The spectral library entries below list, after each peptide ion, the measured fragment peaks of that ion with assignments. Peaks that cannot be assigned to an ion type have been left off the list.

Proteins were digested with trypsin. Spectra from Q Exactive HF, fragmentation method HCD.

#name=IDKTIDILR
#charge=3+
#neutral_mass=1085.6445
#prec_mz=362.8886
Product m/z Rel. Int.   label
-----------------------------------
175.119     78          y1
201.123     20          a2
271.175     10          y2-NH3
288.203     57          y2
401.286     45          y3
429.771     23          y7++
478.282     25          y8-H2O++
516.314     50          y4
629.392     53          y5
712.432     21          y6-H2O
730.445     100         y6
Confidence: near certain

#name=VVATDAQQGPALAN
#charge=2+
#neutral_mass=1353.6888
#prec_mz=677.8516
Product m/z Rel. Int.   label
-----------------------------------
133.061     100         y1
169.097     10          internal-PA
171.149     46          a2
185.128     8           internal-AL
186.088     6           y2-H2O
187.071     49          y2-NH3
199.144     42          b2
204.098     60          y2
226.118     18          internal-GPA
270.181     17          b3
282.182     9           internal-PAL
317.182     6           y3
387.186     6           internal-VATD
542.296     10          y6
813.405     8           b8
870.434     33          b9
1038.514    27          b11
Confidence: near certain